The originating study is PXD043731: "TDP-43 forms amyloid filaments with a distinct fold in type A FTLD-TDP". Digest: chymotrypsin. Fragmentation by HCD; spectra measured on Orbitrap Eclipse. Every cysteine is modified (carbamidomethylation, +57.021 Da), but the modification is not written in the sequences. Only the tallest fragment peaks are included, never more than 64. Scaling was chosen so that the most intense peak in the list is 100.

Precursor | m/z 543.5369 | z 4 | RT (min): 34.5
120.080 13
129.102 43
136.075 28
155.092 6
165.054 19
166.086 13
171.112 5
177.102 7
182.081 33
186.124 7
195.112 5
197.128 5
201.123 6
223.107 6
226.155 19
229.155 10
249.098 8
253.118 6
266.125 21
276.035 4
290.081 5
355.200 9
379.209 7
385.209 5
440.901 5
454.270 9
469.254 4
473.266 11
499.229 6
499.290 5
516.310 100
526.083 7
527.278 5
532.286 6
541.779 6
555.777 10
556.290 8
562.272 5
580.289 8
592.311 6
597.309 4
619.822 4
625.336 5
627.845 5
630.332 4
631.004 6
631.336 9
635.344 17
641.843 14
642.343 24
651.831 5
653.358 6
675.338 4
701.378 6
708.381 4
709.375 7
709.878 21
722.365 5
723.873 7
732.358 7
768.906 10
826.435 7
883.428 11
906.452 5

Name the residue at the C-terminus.
Tyrosine (Y).

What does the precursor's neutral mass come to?
Take the m/z, subtract 1.00728, multiply what remains by 4, and you get 2170.118 Da.

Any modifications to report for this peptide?
No, nothing to report.

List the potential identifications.
#1 HQIGSGKCEIKVAQPKEVY [99%]

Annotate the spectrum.
ion	m/z
y1 +Y	182.081
y5	635.344
b2 +HQ	266.125
b3 +I	379.209
b6 +GSG	580.289
b7 +K	708.381
b9²⁺ +CE	499.229
b10²⁺ +I	555.777
b11²⁺ +K	619.822
b14²⁺ +VAQ	768.906
b17³⁺ +PKE	631.004
y12-NH3²⁺	723.873
b2-NH3	249.098
b6-H2O	562.272
internal PKE	355.200
internal PKEV	454.270
imm. Y	136.075
b17³⁺ 13C	631.336